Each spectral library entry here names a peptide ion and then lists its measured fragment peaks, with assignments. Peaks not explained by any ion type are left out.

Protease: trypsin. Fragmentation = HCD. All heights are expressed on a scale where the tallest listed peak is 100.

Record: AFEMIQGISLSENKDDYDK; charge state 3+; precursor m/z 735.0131
120.081   100 F immonium
129.103   41 y(1)-H2O
130.087   18 y(1)-NH3
136.076   32 Y immonium
143.118   9 int(GI-CO)
147.114   30 y(1)
171.113   6 int(GI)
173.129   17 int(IS-CO)
183.115   4 int(IS-H2O)
186.088   7 int(QG)
191.119   47 a(2)
201.125   9 int(IS)
219.114   26 b(2)
233.097   5 int(EM-CO)
242.151   7 int(IQ)
249.124   4 int(FE-CO)
261.092   7 int(EM)
262.140   5 y(2)
277.120   6 int(FE)
299.174   8 int(IQG)
348.157   15 b(3)
540.233   4 y(4)
657.303   6 y(11)(2+)
742.353   6 y(13)(2+)
797.376   6 y(14)-H2O(2+)
797.871   9 y(14)-NH3(2+)
806.389   4 y(14)(2+)
897.399   5 y(7)
1026.435   4 y(8)
1113.472   13 y(9)
1226.562   5 y(10)
1313.591   15 y(11)
1483.701   8 y(13)
Estimated probability: 99%